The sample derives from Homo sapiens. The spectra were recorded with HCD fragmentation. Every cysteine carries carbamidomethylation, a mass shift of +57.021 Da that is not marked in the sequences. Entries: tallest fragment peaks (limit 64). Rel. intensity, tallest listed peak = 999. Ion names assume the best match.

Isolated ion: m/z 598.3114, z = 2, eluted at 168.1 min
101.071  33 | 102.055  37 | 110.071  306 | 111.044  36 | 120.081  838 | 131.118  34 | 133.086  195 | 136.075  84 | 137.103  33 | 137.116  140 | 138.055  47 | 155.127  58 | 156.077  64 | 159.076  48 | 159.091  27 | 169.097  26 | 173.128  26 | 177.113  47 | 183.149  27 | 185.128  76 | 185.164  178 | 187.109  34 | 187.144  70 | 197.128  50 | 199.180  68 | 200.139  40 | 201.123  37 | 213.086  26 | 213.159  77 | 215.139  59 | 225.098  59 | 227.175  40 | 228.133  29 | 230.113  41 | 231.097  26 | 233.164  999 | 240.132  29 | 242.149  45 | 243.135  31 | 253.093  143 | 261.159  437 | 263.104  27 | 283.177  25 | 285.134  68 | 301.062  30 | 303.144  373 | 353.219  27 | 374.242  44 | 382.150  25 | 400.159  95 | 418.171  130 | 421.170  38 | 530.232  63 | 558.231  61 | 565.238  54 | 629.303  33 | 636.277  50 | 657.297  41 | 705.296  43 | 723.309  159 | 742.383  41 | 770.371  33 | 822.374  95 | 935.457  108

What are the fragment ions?
y2 (303.144); y3 (418.171); y4 (565.238); y5 (636.277); y6 (723.309); y7 (822.374); y8 (935.457); b2 (261.159); b3 (374.242); y2-H2O (285.134); y3-H2O (400.159); y6-H2O (705.296); a2 (233.164); internal SA (159.076); internal VS-H2O (169.097); internal IV-CO (185.164); internal VS (187.109); internal II-CO (199.180); internal IV (213.159); internal DH-CO (225.098); internal II (227.175); internal DH (253.093); internal SAFD (421.170); H immonium (110.071); F immonium (120.081)

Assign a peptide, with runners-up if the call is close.
FIIVSAFDHF
Certainty: 99%
Alternatives: none found